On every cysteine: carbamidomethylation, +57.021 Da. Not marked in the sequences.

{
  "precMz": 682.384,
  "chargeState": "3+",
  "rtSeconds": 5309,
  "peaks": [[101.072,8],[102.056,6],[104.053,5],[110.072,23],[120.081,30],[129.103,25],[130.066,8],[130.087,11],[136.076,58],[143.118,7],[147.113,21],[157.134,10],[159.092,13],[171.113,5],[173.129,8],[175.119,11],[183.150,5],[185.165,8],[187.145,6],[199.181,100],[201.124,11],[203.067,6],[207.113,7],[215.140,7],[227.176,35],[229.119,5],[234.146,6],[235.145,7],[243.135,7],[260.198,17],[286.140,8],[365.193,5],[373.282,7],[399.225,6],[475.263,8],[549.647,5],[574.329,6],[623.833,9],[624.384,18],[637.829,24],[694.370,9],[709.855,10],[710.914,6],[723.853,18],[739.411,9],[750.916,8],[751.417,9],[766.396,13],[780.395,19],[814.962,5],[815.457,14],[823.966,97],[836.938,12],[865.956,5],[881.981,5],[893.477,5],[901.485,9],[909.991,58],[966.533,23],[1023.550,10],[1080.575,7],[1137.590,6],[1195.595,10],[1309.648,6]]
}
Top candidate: ILGDPEALRDLLN(+0.98)NHILK
Chance of being right: 98%
Close rivals: -
Modified residues: deamidation on N13; Elemental formula: C91H153N25O28; Share of listed intensity explained: 59%; Source protein: Transforming growth factor-beta-induced protein ig-h3 (TGFBI, Q15582); Position in protein: 296-313; Organism: Homo sapiens; Precursor neutral mass: 2044.130 Da; Stretches of unproven order: G3-D4, P5-E6, A7-D10, N14-H15
Peak annotations: y(1) (147.113), y(2) (260.198), y(3) (373.282), y(3)²⁺ (187.145), y(5) (624.384), y(6) (739.411), y(12)²⁺ (710.914), y(14)²⁺ (823.966), y(16)²⁺ (909.991), y(17)²⁺ (966.533), b(2) (227.176), b(4) (399.225), b(10) (1080.575), b(15)²⁺ (836.938), b(16)²⁺ (893.477), y(1)-H2O (129.103), y(1)-NH3 (130.087), y(14)-H2O²⁺ (814.962), y(14)-NH3²⁺ (815.457), y(16)-NH3²⁺ (901.485), a(2) (199.181), int LG-CO (143.118), int LG (171.113), int DL-CO (201.124), int DL (229.119), int LGD (286.140), int NHI (365.193), Imm-E (102.056), Imm-H (110.072)

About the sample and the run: The sample was obtained from Homo sapiens. Conditions of this sample: material: bladder tissue; method: LC-MS/MS, Q Exactive HF. The sample was digested using trypsin. Fragmented by HCD.